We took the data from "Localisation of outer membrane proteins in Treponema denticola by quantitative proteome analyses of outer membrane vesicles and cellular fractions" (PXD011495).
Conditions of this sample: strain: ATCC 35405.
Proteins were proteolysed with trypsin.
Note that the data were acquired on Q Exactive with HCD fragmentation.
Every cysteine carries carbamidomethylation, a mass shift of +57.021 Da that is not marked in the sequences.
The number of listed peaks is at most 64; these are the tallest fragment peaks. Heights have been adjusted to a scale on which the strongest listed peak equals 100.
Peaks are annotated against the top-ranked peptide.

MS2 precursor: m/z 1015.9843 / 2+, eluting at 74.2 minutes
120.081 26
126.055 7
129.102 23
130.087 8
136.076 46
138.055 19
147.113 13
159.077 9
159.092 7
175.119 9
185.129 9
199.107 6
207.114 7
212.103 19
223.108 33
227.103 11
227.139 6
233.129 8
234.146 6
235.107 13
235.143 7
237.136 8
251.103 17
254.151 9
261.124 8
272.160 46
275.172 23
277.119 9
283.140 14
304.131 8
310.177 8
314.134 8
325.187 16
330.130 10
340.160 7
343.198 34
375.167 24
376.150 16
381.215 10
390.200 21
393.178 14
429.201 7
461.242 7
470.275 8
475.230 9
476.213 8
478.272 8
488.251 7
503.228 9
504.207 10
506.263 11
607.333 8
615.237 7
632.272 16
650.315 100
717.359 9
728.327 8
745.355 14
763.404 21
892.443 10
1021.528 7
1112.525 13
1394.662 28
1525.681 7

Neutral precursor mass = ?
2029.954 Da, which is the difference m/z − 1.00728 multiplied by 2.

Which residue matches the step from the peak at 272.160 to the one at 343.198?
Difference 71.038, in line with alanine (A) (residue mass 71.037).

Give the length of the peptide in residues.
A total of 19 residues.

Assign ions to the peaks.
147.113 is y1, 275.172 is y3, 390.200 is y4, 650.315 is y6, 763.404 is y7, 892.443 is y8, 1112.525 is y10, 1394.662 is y13, 159.077 is b2, 272.160 is b3, 343.198 is b4, 506.263 is b5, 129.102 is y1-H2O, 130.087 is y1-NH3, 254.151 is b3-H2O, 325.187 is b4-H2O, 488.251 is b5-H2O, 185.129 is internal AI, 207.114 is internal AY-CO, 212.103 is internal PN, 233.129 is internal PY-CO, 235.107 is internal AY, 261.124 is internal PY, 283.140 is internal PNA, 340.160 is internal PNAG, 376.150 is internal PYD, 503.228 is internal PNAGY, 504.207 is internal PYDGA, 632.272 is internal PNAGYE, 136.076 is Y immonium

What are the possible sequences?
- SAIAYMPNAGYELPYDGAK: almost certain, 99%

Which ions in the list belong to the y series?
y1, y3, y4, y6, y7, y8, y10 and y13.

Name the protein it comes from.
TfoX N-terminal domain family protein (TDE_0549, Q73Q94), residues 54 to 72.

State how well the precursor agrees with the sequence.
We calculate m/z 1015.9800, so the error is +4.2 ppm.